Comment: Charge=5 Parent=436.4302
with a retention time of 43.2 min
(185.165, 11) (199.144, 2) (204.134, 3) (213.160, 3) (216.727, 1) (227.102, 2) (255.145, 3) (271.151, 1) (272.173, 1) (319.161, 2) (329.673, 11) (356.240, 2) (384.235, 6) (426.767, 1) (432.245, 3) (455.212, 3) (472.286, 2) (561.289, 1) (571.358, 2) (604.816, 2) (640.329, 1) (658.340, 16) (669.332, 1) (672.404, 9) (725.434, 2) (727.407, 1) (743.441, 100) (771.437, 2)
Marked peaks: y11^2+ (604.82); y12^2+ (669.33); b2 (271.15); b3 (384.24); a3 (356.24)
Leading candidate: RNLPVNFEVARESGPPHMK [toss-up]

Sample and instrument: Sample source (organism): Mus musculus. Sample conditions: strain: NRAS-mutated mouse melanoma cells; material: cultured melanoma cells; medium: HAM F-12 with 10% fetal bovine serum; extract: anti-ARAF immunoprecipitation, on-bead tryptic digest. Proteolysis: trypsin. Instrument used: Q Exactive HF-X. Fragmentation used: HCD.